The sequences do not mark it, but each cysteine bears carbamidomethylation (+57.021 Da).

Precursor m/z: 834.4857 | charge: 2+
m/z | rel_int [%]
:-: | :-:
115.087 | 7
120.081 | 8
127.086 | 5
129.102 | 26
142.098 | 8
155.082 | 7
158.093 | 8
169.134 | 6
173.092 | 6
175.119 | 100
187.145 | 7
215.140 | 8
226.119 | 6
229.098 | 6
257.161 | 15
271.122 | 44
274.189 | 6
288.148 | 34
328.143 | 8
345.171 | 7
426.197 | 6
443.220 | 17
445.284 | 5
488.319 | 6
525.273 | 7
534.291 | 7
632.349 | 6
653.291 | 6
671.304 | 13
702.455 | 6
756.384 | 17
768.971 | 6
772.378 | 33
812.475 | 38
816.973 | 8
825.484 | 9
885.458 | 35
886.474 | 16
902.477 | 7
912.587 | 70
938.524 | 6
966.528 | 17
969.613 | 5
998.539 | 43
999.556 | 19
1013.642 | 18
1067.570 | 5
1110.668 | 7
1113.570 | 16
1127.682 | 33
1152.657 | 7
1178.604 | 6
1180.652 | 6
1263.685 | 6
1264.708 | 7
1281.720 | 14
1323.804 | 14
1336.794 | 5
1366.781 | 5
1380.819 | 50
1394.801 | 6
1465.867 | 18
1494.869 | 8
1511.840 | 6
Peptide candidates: no peptide assigned

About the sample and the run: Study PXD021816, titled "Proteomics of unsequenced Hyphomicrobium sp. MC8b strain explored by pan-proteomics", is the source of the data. The sample analysed here came from Hyphomicrobium sp. MC8b. The sample: strain: MC8b; material: cells; medium: mineral minimal medium; time: exponential phase; genome: PRJEB40967. Peptides were produced with trypsin as the protease. The measurements were made on Q Exactive HF.